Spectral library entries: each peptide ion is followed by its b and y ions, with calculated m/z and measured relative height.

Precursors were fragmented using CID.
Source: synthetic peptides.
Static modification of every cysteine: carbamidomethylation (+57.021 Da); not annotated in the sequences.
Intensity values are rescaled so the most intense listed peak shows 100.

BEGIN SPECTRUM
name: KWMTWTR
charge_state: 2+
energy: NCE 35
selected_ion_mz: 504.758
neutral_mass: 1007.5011
m/z, RelativeIntensity, ion
276.167, 2, y(2)
315.182, 4, b(2)
446.222, 4, b(3)
462.246, 6, y(3)
563.294, 20, y(4)
694.334, 65, y(5)
880.413, 100, y(6)
END SPECTRUM

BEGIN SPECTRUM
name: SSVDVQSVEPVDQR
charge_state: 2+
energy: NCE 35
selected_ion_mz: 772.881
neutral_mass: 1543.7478
m/z, RelativeIntensity, ion
303.178, 11, y(2)
389.167, 6, b(4)
418.204, 8, y(3)
488.235, 11, b(5)
517.273, 1, y(4)
529.267, 2, y(9)++
578.801, 2, y(10)++
614.326, 100, y(5)
616.294, 11, b(6)
636.315, 2, y(11)++
703.326, 7, b(7)
729.365, 2, y(13)++
743.368, 100, y(6)
802.394, 14, b(8)
842.437, 17, y(7)
929.469, 42, y(8)
931.437, 26, b(9)
1057.527, 31, y(9)
1127.558, 7, b(11)
1156.596, 5, y(10)
1242.585, 7, b(12)
1271.623, 3, y(11)
1370.643, 2, b(13)
END SPECTRUM

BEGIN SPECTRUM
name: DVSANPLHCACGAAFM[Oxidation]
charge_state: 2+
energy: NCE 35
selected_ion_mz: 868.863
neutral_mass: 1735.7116
m/z, RelativeIntensity, ion
302.135, 2, b(3)
313.122, 42, y(2)
373.172, 1, b(4)
384.159, 41, y(3)
455.196, 5, y(4)
487.215, 5, b(5)
512.217, 17, y(5)
520.691, 2, y(9)++
577.233, 3, y(10)++
584.267, 2, b(6)
613.258, 3, b(11)++
625.759, 3, y(11)++
641.769, 6, b(12)++
672.248, 25, y(6)
677.287, 15, b(13)++
682.781, 5, y(12)++
697.352, 6, b(7)
712.806, 75, b(14)++
718.299, 5, y(13)++
743.285, 4, y(7)
761.815, 27, y(14)++
786.340, 100, b(15)++
811.350, 14, y(15)++
834.410, 11, b(8)
903.316, 6, y(8)
994.441, 4, b(9)
1040.375, 10, y(9)
1065.478, 34, b(10)
1153.459, 1, y(10)
1225.509, 32, b(11)
1250.511, 23, y(11)
1282.530, 9, b(12)
1353.567, 90, b(13)
1364.554, 6, y(12)
1424.604, 76, b(14)
1571.673, 15, b(15)
END SPECTRUM

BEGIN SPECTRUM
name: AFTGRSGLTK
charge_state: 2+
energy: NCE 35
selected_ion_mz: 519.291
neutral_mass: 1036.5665
m/z, RelativeIntensity, ion
147.113, 2, y(1)
219.113, 16, b(2)
248.160, 19, y(2)
310.661, 2, b(6)++
320.160, 6, b(3)
359.714, 6, y(7)++
361.245, 3, y(3)
410.238, 75, y(8)++
418.266, 4, y(4)
446.238, 5, b(9)++
483.772, 50, y(9)++
505.298, 12, y(5)
533.283, 8, b(5)
620.315, 4, b(6)
661.399, 4, y(6)
677.337, 6, b(7)
718.421, 35, y(7)
790.421, 70, b(8)
819.468, 100, y(8)
891.468, 65, b(9)
966.537, 2, y(9)
END SPECTRUM

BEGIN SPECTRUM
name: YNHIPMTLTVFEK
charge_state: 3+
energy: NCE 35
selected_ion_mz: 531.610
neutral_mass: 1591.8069
m/z, RelativeIntensity, ion
261.650, 2, y(4)++
276.155, 2, y(2)
278.114, 4, b(2)
312.174, 5, y(5)++
313.158, 5, b(5)++
368.716, 14, y(6)++
378.679, 17, b(6)++
415.172, 14, b(3)
419.239, 13, y(7)++
423.224, 25, y(3)
429.202, 34, b(7)++
485.744, 46, b(8)++
522.292, 43, y(4)
528.257, 2, b(4)
585.802, 5, b(10)++
589.828, 2, y(10)++
623.340, 100, y(5)
625.309, 7, b(5)
658.358, 2, y(11)++
659.337, 2, b(11)++
715.379, 8, y(12)++
723.858, 3, b(12)++
736.424, 35, y(6)
756.350, 15, b(6)
837.472, 25, y(7)
857.397, 15, b(7)
968.512, 2, y(8)
970.482, 4, b(8)
END SPECTRUM

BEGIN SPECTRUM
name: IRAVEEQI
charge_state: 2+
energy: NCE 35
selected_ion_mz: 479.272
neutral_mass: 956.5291
m/z, RelativeIntensity, ion
260.160, 6, y(2)
270.192, 7, b(2)
341.230, 3, b(3)
349.695, 7, b(6)++
389.203, 6, y(3)
413.725, 100, b(7)++
422.730, 19, y(7)++
440.298, 25, b(4)
518.246, 5, y(4)
569.341, 20, b(5)
688.351, 6, y(6)
698.383, 22, b(6)
826.442, 45, b(7)
844.452, 2, y(7)
END SPECTRUM